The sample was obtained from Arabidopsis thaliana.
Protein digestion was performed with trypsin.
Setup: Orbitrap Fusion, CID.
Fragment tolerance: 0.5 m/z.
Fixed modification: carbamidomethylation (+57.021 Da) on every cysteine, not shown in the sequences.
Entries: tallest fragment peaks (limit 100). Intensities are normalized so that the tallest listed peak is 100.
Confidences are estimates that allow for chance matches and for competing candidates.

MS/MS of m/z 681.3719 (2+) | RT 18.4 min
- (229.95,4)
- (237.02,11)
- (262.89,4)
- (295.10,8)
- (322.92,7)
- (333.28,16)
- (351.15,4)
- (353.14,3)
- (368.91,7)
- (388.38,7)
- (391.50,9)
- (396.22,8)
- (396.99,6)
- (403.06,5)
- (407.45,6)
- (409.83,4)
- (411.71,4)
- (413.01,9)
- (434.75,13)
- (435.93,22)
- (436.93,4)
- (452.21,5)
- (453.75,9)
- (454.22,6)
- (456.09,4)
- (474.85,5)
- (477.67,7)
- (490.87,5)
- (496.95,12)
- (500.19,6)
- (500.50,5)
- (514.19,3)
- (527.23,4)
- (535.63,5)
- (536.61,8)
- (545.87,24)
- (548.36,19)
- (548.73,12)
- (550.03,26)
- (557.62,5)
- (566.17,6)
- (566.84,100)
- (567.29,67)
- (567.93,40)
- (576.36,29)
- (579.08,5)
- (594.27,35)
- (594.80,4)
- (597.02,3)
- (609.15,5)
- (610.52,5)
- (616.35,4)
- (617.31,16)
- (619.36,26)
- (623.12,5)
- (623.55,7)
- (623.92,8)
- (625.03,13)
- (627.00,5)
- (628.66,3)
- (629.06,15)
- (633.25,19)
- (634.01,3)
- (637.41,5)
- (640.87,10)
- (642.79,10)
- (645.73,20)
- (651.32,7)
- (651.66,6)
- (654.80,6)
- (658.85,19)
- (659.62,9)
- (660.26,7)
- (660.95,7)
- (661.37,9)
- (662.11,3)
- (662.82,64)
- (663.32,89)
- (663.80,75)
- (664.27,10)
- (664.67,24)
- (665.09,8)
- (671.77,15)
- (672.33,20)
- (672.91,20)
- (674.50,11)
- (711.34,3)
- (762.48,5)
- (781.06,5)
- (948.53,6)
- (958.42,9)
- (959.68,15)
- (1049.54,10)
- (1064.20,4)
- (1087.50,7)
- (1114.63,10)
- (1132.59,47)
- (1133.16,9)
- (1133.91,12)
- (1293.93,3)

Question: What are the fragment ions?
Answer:
m/z 566.84: y10++
m/z 1132.59: y10
m/z 672.33: p-H2O++
m/z 633.25: y5
m/z 959.68: b9
m/z 1114.63: y10-H2O
m/z 396.22: b4-H2O
m/z 1087.50: b10
m/z 948.53: y8
m/z 762.48: y6
m/z 616.35: y5-NH3
m/z 711.34: b7-H2O

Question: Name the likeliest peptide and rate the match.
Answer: TKPSVSETEKQK [very likely, 95%]

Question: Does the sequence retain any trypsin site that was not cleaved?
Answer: Yes: after K10 (1 in all).